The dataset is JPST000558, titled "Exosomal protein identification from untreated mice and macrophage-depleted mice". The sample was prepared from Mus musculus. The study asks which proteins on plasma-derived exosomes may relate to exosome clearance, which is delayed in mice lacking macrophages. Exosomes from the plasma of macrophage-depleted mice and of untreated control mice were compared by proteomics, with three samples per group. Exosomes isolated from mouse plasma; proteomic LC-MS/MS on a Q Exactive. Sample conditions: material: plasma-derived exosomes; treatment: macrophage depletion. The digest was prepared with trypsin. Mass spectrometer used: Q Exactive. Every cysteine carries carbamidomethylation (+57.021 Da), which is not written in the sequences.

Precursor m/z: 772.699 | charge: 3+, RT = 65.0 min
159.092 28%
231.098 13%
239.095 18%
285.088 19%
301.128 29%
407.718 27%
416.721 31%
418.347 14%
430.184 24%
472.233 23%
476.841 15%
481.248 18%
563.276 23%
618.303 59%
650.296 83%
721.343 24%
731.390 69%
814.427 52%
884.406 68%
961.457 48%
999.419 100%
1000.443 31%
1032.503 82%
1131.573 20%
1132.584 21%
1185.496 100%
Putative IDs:
1. HYFIGITEAVWDYASGTEEK (confidence 99%)
Modified residues: none; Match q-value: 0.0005; Protein match: Ceruloplasmin (Cp, Q61147); Organism: Mus musculus; Order not shown by the fragments: H1-Y2, F3-G5, G16-K20
Ions assigned:
159.092 28% (W immonium)
231.098 13% (internal-TE)
239.095 18% (?)
285.088 19% (?)
301.128 29% (b2)
407.718 27% (b7-H2O++)
416.721 31% (b7++)
418.347 14% (?)
430.184 24% (b3-H2O)
472.233 23% (b8-H2O++)
476.841 15% (?)
481.248 18% (b8++)
563.276 23% (y5)
618.303 59% (b5)
650.296 83% (y6)
721.343 24% (y7)
731.390 69% (b6)
814.427 52% (b7-H2O)
884.406 68% (y8)
961.457 48% (?)
999.419 100% (y9)
1000.443 31% (?)
1032.503 82% (b9)
1131.573 20% (b10)
1132.584 21% (b10 iso1)
1185.496 100% (y10)